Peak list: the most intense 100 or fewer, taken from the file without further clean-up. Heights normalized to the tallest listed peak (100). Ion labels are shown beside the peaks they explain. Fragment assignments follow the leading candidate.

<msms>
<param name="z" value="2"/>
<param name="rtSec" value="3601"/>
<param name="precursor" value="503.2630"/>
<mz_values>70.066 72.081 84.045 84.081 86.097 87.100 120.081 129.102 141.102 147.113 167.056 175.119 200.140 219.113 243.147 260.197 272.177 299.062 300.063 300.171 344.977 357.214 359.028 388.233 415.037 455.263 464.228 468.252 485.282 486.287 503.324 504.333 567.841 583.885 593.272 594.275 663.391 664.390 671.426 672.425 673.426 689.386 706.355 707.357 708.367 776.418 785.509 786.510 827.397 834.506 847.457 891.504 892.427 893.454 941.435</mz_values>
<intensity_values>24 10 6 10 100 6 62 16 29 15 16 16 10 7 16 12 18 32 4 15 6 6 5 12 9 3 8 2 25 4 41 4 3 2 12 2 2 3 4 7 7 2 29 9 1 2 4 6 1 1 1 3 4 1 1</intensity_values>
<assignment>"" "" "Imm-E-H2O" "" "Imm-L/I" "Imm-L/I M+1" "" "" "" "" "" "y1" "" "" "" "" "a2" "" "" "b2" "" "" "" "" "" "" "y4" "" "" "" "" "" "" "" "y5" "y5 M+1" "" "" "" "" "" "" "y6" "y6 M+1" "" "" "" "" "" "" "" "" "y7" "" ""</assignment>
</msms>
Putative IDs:
#1 LWLEMASR, probability 99%
PTMs: none | Formula: C45H72N12O12S | Calculated mass: 1004.5113 Da | Precursor mass error: +0.1 ppm | Explained intensity: 34% | Backbone bonds with an ion: 5 of 7 | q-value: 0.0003 | Organism: Mus musculus | Precursor neutral mass: 1004.511 Da

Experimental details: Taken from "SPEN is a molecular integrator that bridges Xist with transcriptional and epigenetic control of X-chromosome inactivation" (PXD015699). organism=Mus musculus. Recorded for this sample: material: nuclear extract; extract: GFP-trap immunoprecipitate. The digest was prepared with trypsin. Instrument: Q Exactive HF-X; fragmentation: HCD.